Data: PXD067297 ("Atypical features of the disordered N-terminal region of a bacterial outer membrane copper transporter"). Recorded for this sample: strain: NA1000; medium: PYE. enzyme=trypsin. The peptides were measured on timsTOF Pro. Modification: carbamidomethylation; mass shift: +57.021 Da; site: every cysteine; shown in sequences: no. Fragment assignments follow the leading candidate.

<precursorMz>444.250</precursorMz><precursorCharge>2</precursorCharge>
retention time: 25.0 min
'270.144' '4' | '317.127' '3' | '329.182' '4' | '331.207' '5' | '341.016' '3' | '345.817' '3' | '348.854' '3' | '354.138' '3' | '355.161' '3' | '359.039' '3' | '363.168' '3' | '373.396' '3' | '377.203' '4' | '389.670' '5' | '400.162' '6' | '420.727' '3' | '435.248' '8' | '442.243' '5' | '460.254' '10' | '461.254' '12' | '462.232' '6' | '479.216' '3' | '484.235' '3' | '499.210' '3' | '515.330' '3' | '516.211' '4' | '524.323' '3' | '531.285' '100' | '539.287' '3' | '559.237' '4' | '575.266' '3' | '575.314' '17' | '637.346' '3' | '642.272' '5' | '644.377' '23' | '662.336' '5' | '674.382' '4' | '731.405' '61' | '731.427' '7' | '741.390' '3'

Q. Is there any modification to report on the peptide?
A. No, there is none to report.

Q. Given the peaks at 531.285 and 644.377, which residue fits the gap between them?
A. That is a gap of 113.092, so it matches leucine or isoleucine (L/I) (residue mass 113.084).

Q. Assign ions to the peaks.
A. 331.207 is y3 +VGR; 460.254 is y4 +E; 531.285 is y5 +A; 644.377 is y6 +L; 731.405 is y7 +S; 442.243 is y4-H2O; 539.287 is b6-H2O; 435.248 is parent-H2O²⁺

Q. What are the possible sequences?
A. GVSLAEVGR
Estimated confidence: 99%

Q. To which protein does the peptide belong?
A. DNA replication and repair protein RecF (recF, B8GXP9), residues 57 to 65.

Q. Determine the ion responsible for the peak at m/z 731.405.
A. mz=731.405; ion=y7; description=the last 7 residues (SLAEVGR), charge 1+

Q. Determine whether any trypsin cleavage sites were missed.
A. No missed sites.

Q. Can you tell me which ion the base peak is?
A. That peak, m/z 531.285, is y5: the last 5 residues (AEVGR), charge 1+.